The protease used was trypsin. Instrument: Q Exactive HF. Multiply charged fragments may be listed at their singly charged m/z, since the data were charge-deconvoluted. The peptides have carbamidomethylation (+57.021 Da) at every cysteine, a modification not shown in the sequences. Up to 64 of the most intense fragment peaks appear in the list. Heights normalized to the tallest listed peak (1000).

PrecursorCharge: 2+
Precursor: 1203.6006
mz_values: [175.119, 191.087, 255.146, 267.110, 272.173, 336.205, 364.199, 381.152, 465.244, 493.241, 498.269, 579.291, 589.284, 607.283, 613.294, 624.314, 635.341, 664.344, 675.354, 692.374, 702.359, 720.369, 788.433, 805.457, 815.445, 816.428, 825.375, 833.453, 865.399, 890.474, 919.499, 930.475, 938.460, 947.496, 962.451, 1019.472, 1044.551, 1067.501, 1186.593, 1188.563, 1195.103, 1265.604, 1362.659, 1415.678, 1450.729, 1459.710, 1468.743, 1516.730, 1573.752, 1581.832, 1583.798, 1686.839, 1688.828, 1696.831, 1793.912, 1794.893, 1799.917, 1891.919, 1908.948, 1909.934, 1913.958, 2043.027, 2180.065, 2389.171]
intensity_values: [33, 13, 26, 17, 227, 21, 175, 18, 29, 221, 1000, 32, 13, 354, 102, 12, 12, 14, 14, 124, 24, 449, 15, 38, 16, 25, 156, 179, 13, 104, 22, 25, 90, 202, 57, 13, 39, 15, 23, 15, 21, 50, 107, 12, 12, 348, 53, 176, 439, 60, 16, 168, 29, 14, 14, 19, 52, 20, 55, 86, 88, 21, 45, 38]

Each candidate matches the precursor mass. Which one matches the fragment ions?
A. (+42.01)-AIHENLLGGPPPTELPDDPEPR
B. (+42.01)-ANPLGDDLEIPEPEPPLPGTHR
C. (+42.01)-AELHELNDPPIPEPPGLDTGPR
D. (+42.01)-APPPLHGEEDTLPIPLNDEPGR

Candidate A. Matching b and y ions: 28 for A, 1 for B, 4 for C and 1 for D.

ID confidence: very strong, 99%
Matched peaks:
y4: 498.27
b6: 720.37
y15: 1573.75
b5: 607.28
y13: 1459.71
y2: 272.17
b4: 493.24
b9: 947.50
b7: 833.45
y14: 1516.73
b3: 364.20
y16: 1686.84
y7: 825.38
a6: 692.37
y12: 1362.66
b8: 890.47
y5: 613.29
y8: 938.46
y18: 1913.96
b15: 1581.83
b18: 1908.95
b14: 1468.74
y17: 1799.92
y11: 1265.60
y20: 2180.07
b10: 1044.55
a7: 805.46
y1: 175.12
a5: 579.29
a4: 465.24
y2-NH3: 255.15
b7-NH3: 816.43
b9-NH3: 930.48
b6-H2O: 702.36
a9: 919.50
a3: 336.21
b18-NH3: 1891.92
internal HEN: 381.15
internal HE: 267.11
b7-H2O: 815.45
y9: 1067.50
b17: 1793.91
b14-H2O: 1450.73
internal PPPTEL: 635.34